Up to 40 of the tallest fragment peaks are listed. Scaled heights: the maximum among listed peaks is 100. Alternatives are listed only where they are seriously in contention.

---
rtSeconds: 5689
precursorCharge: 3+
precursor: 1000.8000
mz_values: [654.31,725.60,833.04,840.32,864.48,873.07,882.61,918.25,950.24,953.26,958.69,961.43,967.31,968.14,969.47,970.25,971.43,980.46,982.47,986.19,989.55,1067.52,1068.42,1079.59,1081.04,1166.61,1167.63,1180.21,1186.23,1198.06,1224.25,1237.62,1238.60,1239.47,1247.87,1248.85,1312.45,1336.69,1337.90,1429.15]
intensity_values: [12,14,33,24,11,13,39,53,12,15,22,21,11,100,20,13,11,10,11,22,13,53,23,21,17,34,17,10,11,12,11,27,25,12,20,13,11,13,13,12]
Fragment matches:
  1067.52 y9
  918.25 b18++
  882.61 b17++
  1166.61 y10
  833.04 b16++
  1237.62 y11
  1238.60 y11 isotope
  840.32 y7
  1068.42 y9 isotope
  958.69 b19-H2O++
  1079.59 b11
  961.43 y17++
  1247.87 b24++
  1167.63 y10 isotope
  1081.04 b21++
  1336.69 y12
  654.31 y5
  967.31 y27+++ or b19++
  1312.45 b25++
ID: TGNPSHIGSIDPNC[Carbamidomethyl]DVVAVVQDAFEC[Carbamidomethyl]AK (0.90)
PTMs: carbamidomethylation on C14 and carbamidomethylation on C26; Chemical formula: C126H198N36O45S2; Calculated mass: 2999.3753 Da; Explained intensity: 57%; Cleavages seen: 9 of 27; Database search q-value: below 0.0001; Taxon: Mus musculus; Order taken from the database: T1-D11, P12-V16, V20-Q21, D22-A23, C26-K28

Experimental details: This sample is of Mus musculus origin. Soleus muscle proteins, apparently split into soluble and insoluble fractions, tryptic digestion, LC-MS/MS data-dependent acquisition on LTQ Orbitrap Elite; Mascot search against UniProt, 1% FDR; label-free quantification in Progenesis. Recorded for this sample: strain: C57BL/6J; material: soleus muscle; treatment: hindlimb unloading. Peptides were generated by digestion with trypsin. The instrument was LTQ Orbitrap Elite. Fragments were measured at unit resolution, so match them within 0.5 m/z.